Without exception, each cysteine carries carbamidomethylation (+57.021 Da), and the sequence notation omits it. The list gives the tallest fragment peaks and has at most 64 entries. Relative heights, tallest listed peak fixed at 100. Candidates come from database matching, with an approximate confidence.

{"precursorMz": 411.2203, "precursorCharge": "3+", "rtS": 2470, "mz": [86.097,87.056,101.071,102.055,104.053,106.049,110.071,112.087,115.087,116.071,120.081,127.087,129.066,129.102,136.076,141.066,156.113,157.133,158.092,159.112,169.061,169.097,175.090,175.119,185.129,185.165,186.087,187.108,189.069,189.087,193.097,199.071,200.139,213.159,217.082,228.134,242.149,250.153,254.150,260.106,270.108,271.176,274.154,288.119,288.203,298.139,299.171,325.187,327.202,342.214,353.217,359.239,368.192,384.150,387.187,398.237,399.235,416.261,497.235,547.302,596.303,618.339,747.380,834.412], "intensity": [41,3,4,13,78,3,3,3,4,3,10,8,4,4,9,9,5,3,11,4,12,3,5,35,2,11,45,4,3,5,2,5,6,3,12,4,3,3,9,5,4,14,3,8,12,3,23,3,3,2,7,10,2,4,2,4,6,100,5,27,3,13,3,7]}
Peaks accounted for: 175.12 y1; 288.20 y2; 359.24 y3; 416.26 y4; 547.30 y5; 274.15 y5 2+; 618.34 y6; 747.38 y7; 834.41 y8; 186.09 b2; 299.17 b3; 398.24 b4; 342.21 y3-NH3; 399.24 y4-NH3; 169.06 b2-NH3; 596.30 b6-H2O; 158.09 a2; 271.18 a3; 101.07 internal GA-CO; 129.07 internal GA; 157.13 internal AL-CO; 159.11 internal VS-CO; 169.10 internal VS-H2O; 185.13 internal AL; 185.17 internal IV-CO; 187.11 internal VS; 189.07 internal MG; 189.09 internal SE-CO; 199.07 internal SE-H2O; 200.14 internal NI-CO; 213.16 internal IV; 217.08 internal SE; 228.13 internal NI; 242.15 internal GAL; 260.11 internal AMG; 270.11 internal SEA-H2O; 288.12 internal SEA; 327.20 internal NIV; 387.19 internal VSEA; 86.10 Imm-L/I; 87.06 Imm-N; 102.06 Imm-E; 104.05 Imm-M; 112.09 Imm-R-NH3
Peptide call: ANIVSEAMGALR
ID confidence: very strong, 99%
PTMs: none; Calculated monoisotopic mass: 1230.6391 Da; Mass error: +0.0 ppm; Matched intensity: 85%; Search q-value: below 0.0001; Source protein: Aspartate--tRNA ligase (aspS, B6EGJ1); Residues the ladder does not order: A1-N2

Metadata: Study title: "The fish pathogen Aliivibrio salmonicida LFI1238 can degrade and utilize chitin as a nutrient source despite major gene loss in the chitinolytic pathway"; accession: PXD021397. Species of origin: Aliivibrio salmonicida LFI1238. Recorded for this sample: strain: LFI1238; medium: minimal medium with 1% beta-chitin as sole carbon source; time: mid-exponential phase. The peptides result from digestion with trypsin. Instrument used: Q Exactive. Fragmentation used: HCD.